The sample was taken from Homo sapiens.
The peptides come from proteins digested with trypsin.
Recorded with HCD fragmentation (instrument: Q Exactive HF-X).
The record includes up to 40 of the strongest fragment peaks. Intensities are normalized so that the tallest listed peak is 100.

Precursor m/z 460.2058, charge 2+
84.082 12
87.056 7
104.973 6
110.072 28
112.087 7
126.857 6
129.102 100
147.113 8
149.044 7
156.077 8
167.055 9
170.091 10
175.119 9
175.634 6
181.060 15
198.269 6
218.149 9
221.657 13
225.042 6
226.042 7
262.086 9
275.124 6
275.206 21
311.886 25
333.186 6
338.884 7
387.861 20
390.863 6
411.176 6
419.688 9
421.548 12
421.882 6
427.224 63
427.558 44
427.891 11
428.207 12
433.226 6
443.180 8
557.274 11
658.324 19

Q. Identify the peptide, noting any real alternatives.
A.
- NM[Oxidation]TSHSAR, probability 0.99

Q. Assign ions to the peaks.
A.
m/z 175.119: y1
m/z 333.186: y3
m/z 557.274: y5
m/z 658.324: y6
m/z 262.086: b2
m/z 87.056: a1
m/z 428.207: precursor-CH4SO^2
m/z 110.072: imm. H
m/z 112.087: imm. R-NH3

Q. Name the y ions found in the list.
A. y1, y3, y5 and y6.

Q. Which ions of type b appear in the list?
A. b2.